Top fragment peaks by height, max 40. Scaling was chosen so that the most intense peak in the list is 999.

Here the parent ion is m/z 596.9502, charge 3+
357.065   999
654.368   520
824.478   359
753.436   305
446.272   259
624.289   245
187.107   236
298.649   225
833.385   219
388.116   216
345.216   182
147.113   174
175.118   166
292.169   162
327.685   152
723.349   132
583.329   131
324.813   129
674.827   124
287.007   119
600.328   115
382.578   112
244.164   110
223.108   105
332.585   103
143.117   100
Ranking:
  EEM(+15.99)NAM(+15.99)NLAVAHSLAR (good, 90%)
Share of listed intensity explained: 40%
Cleavages seen: 6 of 15
Protein match: Nop domain-containing protein (nol-58, O45012)
Taxon: Caenorhabditis elegans
Neutral mass: 1787.829 Da
Order not shown by the fragments: E1-L8, S13-A15
Matched peaks:
- y1+, 175.118
- y5++, 292.169
- y6++, 327.685
- b3-H2O+, 388.116
- y4+, 446.272
- y5+, 583.329
- y6+, 654.368
- y7+, 753.436
- y8+, 824.478

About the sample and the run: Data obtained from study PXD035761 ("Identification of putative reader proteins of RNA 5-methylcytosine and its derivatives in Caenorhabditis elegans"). Taxon: Caenorhabditis elegans. Proteins were proteolysed with trypsin. Analysis was carried out on Q Exactive. Charge deconvolution was applied to those fragments whose charge was readable.